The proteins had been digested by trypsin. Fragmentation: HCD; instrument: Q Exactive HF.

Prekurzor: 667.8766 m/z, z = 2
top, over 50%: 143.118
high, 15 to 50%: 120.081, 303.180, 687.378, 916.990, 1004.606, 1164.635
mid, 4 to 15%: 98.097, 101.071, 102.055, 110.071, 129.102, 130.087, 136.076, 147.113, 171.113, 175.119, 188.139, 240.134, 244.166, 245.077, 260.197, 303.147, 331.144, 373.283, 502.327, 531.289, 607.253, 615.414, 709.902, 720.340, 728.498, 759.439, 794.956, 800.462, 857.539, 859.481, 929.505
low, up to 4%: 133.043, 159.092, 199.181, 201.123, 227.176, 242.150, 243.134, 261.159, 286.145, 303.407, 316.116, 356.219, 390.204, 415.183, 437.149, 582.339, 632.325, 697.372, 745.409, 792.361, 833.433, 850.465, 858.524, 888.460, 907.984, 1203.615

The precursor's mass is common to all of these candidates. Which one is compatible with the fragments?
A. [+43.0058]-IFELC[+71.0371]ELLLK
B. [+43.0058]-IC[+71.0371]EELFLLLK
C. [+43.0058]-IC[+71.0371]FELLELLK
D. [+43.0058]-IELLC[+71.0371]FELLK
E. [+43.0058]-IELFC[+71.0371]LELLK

Answer C: [+43.0058]-IC[+71.0371]FELLELLK. Per candidate, the matched b and y ions number 5 for A, 5 for B, 12 for C, 6 for D and 8 for E.

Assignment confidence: probable
Assignments: 102.055: E immonium, 120.081: F immonium, 129.102: a1, 130.087: y1-NH3, 147.113: y1, 260.197: y2, 303.147: a2, 331.144: b2, 356.219: internal ELL, 373.283: y3, 390.204: internal FEL, 502.327: y4, 607.253: b4, 615.414: y5, 720.340: b5, 728.498: y6, 833.433: b6, 857.539: y7, 1004.606: y8